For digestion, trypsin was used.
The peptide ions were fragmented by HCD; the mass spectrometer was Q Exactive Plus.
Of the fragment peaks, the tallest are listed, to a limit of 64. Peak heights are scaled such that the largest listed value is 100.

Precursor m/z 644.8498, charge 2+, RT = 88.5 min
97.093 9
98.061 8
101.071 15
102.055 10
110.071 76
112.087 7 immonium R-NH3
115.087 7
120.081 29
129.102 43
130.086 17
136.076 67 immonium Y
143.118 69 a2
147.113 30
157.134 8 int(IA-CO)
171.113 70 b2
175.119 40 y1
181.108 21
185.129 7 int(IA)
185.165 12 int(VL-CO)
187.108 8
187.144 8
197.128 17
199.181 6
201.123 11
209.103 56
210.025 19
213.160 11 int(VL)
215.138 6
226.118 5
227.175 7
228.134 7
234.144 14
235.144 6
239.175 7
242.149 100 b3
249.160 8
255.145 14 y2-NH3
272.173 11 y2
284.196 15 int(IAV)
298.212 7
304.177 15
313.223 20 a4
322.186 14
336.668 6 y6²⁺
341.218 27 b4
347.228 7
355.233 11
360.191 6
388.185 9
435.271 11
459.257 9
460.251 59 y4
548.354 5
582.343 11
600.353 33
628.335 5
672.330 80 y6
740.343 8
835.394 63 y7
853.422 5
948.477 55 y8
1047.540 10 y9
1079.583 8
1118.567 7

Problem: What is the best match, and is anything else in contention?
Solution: GIAVLYPDTSPR
Certainty: 99%

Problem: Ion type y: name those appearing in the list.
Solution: y1, y2, y4, y6, y7, y8 and y9.

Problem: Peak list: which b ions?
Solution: b2, b3 and b4.

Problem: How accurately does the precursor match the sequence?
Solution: The calculated m/z is 644.8484, so the error is +2.1 ppm.

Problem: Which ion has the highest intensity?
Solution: Peak at m/z 242.149, assigned b3: the first 3 residues (GIA), charge 1+.